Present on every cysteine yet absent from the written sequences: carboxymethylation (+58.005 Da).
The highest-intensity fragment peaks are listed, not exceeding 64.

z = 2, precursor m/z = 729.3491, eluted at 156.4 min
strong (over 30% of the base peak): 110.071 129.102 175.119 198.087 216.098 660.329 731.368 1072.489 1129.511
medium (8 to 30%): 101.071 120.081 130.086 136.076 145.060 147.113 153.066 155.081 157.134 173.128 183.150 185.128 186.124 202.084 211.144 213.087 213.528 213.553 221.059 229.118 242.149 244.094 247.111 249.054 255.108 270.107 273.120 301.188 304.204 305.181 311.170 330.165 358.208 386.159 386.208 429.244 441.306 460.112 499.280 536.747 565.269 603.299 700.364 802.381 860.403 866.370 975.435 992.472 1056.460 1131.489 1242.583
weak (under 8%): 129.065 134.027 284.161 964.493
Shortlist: {"GSALGPDEAGGELER": "99%"}
Molecular formula: C59H96N18O25
Mass error: +2.9 ppm
Explained intensity: 48%
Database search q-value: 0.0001
Neutral mass: 1456.684 Da
What each peak is: 175.119 is y1; 660.329 is y6; 731.368 is y7; 860.403 is y8; 975.435 is y9; 1072.489 is y10; 536.747 is y10²⁺; 1129.511 is y11; 1242.583 is y12; 145.060 is b2; 216.098 is b3; 198.087 is b3-H2O; 311.170 is b4-H2O; 101.071 is internal-AG-CO; 129.065 is internal-AG; 155.081 is internal-GP; 157.134 is internal-AL-CO; 185.128 is internal-AL; 213.087 is internal-PD; 242.149 is internal-ALG; 244.094 is internal-GGE; 270.107 is internal-GPD

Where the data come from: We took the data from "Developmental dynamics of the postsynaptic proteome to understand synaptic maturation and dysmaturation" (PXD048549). Species listed for the study: Callithrix jacchus and Mus musculus. The study tracks how the protein composition of the postsynaptic density changes during brain development in mice (2 to 12 weeks) and common marmosets (0 to 24 months) using label-free proteomics of purified postsynaptic density fractions. This dataset holds a single marmoset brain run, so it supports no within-dataset comparison. Recorded for this sample: health: normal; time: adult; extract: postsynaptic density fraction. Digestion enzyme: trypsin. These are HCD spectra acquired on Q Exactive HF-X.